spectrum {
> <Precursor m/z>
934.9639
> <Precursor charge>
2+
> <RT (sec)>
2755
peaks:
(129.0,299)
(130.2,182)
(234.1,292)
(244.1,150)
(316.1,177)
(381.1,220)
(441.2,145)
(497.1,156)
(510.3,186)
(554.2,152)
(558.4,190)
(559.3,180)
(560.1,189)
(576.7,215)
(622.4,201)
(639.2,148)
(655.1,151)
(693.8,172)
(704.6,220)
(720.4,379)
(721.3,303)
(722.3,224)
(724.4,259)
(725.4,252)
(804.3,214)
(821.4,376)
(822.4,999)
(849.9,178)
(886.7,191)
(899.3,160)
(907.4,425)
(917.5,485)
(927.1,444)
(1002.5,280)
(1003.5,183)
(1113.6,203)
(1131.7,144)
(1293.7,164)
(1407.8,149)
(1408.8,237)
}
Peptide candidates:
1. EGFQNYQGPKPLEFSK - fairly confident, 90%
Modified residues: none
Chemical formula: C86H125N21O26
Bonds covered: 7 of 15
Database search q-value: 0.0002
Protein: protein PRRC2C isoform X1 (prrc2c.L, A0A8J0UXG1)
Position in protein: 992-1007
Organism: Xenopus laevis
Explained peaks:
- y2 +SK, 234.1
- y3 +F, 381.1
- y4 +E, 510.3
- y6 +PL, 720.4
- y9 +GPK, 1002.5
- y11 +YQ, 1293.7
- y12 +N, 1407.8
- y12++, 704.6
- y1-H2O, 129.0
- y10-NH3, 1113.6
- b3-H2O, 316.1
- b5-H2O, 558.4
- b8-NH3, 907.4
- b10-H2O, 1131.7
- y9 13C, 1003.5

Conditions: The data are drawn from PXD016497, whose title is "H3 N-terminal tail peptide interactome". The biological material was derived from Xenopus laevis. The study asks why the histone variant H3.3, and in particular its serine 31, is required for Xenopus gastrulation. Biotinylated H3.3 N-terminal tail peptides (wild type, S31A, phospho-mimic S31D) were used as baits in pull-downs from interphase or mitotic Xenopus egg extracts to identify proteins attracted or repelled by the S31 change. Conditions of this sample: material: egg extract; extract: biotinylated H3.3 N-terminal tail peptide pull-down, streptavidin beads. Digestion enzyme: trypsin. Spectra were recorded on Orbitrap Fusion using HCD fragmentation. Fragments were measured at unit resolution, so match them within 0.5 m/z.